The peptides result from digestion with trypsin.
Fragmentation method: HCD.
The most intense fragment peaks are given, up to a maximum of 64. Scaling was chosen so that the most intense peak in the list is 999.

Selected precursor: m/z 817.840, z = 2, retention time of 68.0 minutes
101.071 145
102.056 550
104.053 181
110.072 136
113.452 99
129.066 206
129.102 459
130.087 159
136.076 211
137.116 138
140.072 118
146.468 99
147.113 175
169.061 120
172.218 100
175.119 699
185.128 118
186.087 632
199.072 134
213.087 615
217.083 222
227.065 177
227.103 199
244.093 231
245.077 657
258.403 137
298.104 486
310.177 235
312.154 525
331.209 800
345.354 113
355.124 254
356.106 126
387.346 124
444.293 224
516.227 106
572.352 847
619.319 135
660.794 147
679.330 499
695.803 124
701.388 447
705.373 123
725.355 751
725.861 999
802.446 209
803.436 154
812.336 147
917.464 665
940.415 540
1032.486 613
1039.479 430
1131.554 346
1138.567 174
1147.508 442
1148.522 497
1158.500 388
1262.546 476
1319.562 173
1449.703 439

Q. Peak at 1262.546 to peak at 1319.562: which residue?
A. The difference is 57.016, which corresponds to glycine (G), residue mass 57.021.

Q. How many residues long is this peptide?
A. It has 16 residues.

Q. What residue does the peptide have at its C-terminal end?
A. Arginine (R).

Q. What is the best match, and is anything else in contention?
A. EDAGDN[Deamidated]DDTEGAIGVR
Conf.: 99%

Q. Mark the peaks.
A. 101.071 [internal AG-CO], 102.056 [a1], 129.066 [internal AG], 175.119 [y1], 185.128 [internal AI], 217.083 [a2], 227.065 [b2-H2O], 244.093 [internal DAG], 245.077 [b2], 298.104 [b3-H2O], 331.209 [y3], 355.124 [b4-H2O], 444.293 [y4], 572.352 [y6], 695.803 [y14^2+], 701.388 [y7], 802.446 [y8], 917.464 [y9], 1032.486 [y10], 1147.508 [y11], 1262.546 [y12], 1319.562 [y13]

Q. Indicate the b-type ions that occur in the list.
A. b2.

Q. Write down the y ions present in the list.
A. y1, y3, y4, y6, y7, y8, y9, y10, y11, y12, y13 and y14.